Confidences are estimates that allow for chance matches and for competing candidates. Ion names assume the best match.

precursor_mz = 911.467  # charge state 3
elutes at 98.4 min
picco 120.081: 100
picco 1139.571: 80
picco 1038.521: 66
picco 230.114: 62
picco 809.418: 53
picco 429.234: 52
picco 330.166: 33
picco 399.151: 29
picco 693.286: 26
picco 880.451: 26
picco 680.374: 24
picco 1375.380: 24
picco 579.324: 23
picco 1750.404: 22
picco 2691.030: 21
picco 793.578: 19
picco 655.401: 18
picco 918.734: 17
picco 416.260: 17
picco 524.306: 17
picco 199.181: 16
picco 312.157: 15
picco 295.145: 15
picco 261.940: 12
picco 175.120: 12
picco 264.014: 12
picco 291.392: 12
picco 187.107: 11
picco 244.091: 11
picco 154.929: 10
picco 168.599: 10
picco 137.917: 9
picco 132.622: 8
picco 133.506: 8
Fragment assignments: y1+ +R (175.120) | y4+ +GAL (416.260) | y5+ +Y (579.324) | y6+ +T (680.374) | y7+ +E (809.418) | y8+ +A (880.451) | y10+ +GT (1038.521) | y11+ +T (1139.571) | b6+ (655.401) | a2+ (199.181) | internal GTA (230.114) | internal FF (295.145) | internal VPD (312.157) | internal ISE (330.166) | internal PDAD (399.151) | internal SELV (429.234) | internal PDADFF (693.286) | imm F (120.081)
Sequence: LISELVPDADFFFVTGTAETYGALR (0.90)
Chemical formula: C127H190N28O39
Intensity explained: 75%
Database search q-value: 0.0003
Order not fixed by the main ion series: L1-V6, P7-V14, G16-T17, G22-L24

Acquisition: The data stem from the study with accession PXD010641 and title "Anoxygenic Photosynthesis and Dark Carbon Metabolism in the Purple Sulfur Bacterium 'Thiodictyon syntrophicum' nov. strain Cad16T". The sample analysed here came from Candidatus Thiodictyon syntrophicum str. Cad16. Enzyme used for proteolysis: trypsin. Acquired on Q Exactive with HCD.